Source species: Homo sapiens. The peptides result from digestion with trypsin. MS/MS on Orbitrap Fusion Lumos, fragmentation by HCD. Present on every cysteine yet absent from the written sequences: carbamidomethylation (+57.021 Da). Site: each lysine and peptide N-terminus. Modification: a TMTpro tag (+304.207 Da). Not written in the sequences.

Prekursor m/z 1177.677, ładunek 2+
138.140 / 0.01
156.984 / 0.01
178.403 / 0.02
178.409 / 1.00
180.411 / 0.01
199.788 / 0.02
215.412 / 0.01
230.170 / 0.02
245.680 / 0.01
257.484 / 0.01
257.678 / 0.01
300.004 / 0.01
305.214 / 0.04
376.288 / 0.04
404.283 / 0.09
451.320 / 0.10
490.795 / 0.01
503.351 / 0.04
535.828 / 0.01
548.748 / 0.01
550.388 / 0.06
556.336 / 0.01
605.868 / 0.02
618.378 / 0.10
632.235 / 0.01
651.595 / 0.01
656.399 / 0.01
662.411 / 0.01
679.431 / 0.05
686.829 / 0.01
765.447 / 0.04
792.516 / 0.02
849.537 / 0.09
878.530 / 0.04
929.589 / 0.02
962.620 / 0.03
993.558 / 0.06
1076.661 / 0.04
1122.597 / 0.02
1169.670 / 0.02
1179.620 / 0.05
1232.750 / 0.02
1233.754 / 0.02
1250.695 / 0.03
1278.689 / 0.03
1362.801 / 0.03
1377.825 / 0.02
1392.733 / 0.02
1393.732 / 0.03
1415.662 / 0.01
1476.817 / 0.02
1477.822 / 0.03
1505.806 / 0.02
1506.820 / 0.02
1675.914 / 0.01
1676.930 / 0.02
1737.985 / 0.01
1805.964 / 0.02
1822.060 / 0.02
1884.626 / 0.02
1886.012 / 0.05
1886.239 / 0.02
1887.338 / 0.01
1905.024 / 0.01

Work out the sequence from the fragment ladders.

The precursor ion (m/z 1177.677, charge 2+) has a neutral mass of 2353.339 Da.

y series read C-terminus first; origin at water plus a proton (19.018):
y1 451.320: +432.302 = K(+304.21)
y2 550.388: +99.068 = V
y3 679.431: +129.043 = E
y4 792.516: +113.085 = L/I
y5 849.537: +57.021 = G
y6 962.620: +113.083 = L/I
y7 1076.661: +114.041 = N
y 1232.750: +156.089 = a gap that fits R, or G + V (order open)
y 1476.817: +244.067 = a gap that fits D + E (order open)
Remainder from the last y ion to MH+: 877.53 = residues not identified by this step

b series from the N-terminal end, starting value H+ (1.007):
b1 404.283: +403.276 = V with the terminal +304.21
b2 503.351: +99.068 = V
b3 618.378: +115.027 = D
b4 765.447: +147.069 = F
b5 878.530: +113.083 = L/I
b6 993.558: +115.028 = D
b7 1122.597: +129.039 = E
b8 1179.620: +57.023 = G
b9 1278.689: +99.069 = V
b10 1392.733: +114.044 = N
b11 1505.806: +113.073 = L/I
b13 1675.914: +170.108 = a gap that fits A + V, or G + L/I (order open)
Gap between the last b ion and the whole peptide (MH+, less water): 660.42 = residues not identified by this step

Peptide match VVDFIDEGVNIGLEVK; calc. mass 2353.339 Da. The ladders do not distinguish L from I.

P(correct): 99%
Fragment matches: 305.214: intact tag; 376.288: a1+; 404.283: b1+; 451.320: y1+; 503.351: b2+; 550.388: y2+; 618.378: b3+; 679.431: y3+; 765.447: b4+; 792.516: y4+; 849.537: y5+; 878.530: b5+; 962.620: y6+; 993.558: b6+; 1076.661: y7+; 1122.597: b7+; 1179.620: b8+; 1232.750: y9+; 1233.754: y9+ isotope; 1250.695: a9+; 1278.689: b9+; 1392.733: b10+; 1393.732: b10+ isotope; 1476.817: y11+; 1477.822: a11+; 1505.806: b11+; 1506.820: b11+ isotope; 1675.914: b13+; 1676.930: b13+ isotope; 1886.012: b15-H2O+